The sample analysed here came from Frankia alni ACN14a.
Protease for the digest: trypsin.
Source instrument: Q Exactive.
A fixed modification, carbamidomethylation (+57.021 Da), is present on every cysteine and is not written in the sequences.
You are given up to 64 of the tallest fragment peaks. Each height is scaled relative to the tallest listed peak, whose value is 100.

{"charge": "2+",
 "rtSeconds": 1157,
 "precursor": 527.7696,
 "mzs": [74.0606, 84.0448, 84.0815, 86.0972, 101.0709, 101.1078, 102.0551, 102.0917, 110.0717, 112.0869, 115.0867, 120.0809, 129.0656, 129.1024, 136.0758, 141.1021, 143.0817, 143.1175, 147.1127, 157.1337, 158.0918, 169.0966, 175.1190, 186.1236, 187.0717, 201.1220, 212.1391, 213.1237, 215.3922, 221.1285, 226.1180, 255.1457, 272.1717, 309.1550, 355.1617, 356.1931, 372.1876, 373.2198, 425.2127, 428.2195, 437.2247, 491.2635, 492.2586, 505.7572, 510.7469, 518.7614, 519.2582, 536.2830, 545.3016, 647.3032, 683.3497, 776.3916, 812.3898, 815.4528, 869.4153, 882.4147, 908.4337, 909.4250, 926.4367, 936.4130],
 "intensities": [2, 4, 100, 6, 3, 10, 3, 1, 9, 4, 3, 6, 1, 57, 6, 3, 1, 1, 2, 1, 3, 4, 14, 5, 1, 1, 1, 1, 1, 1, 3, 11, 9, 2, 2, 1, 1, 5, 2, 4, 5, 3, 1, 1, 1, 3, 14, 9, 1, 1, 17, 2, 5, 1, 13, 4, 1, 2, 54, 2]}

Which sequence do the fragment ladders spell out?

The precursor at m/z 527.7696, charge 2+, has a neutral mass of 1053.525 Da.

y-ion ladder, read starting at the C-terminus, from H2O plus a proton (19.018):
y1 175.1190: +156.1012 = R
y2 272.1717: +97.0527 = P
y3 373.2198: +101.0481 = T
y4 536.2830: +163.0632 = Y
y5 683.3497: +147.0667 = F
y6 812.3898: +129.0401 = E
y7 869.4153: +57.0255 = G
y8 926.4367: +57.0214 = G
What is left from the last y ion to MH+: 128.10 = K

b ions: N-terminus first, starting mass one proton (1.007):
b2 186.1236: +185.1163 = a mass that would fit G + K
b? 372.1876: +186.0640 = a mass that would fit W, or A + D, or E + G
b? 519.2582: +147.0706 = F

Record: peptide KGGEFYTPR, matched; mass 1053.524 Da, calculated.

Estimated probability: 99%
Fragment annotation: 84.08 -> imm(K-NH3), 926.44 -> y8, 683.35 -> y5, 519.26 -> b5, 175.12 -> y1, 869.42 -> y7, 255.15 -> y2-NH3, 101.11 -> a1, 272.17 -> y2, 536.28 -> y4, 120.08 -> imm(F), 136.08 -> imm(Y), 373.22 -> y3, 186.12 -> b2, 812.39 -> y6, 169.10 -> b2-NH3, 84.04 -> imm(E-H2O), 112.09 -> imm(R-NH3), 518.76 -> p-H2O++, 158.09 -> y1-NH3, 102.06 -> imm(E), 226.12 -> b3-NH3, 491.26 -> a5, 355.16 -> b4-NH3, 74.06 -> imm(T), 908.43 -> y8-H2O, 356.19 -> y3-NH3, 372.19 -> b4, 187.07 -> internal-GE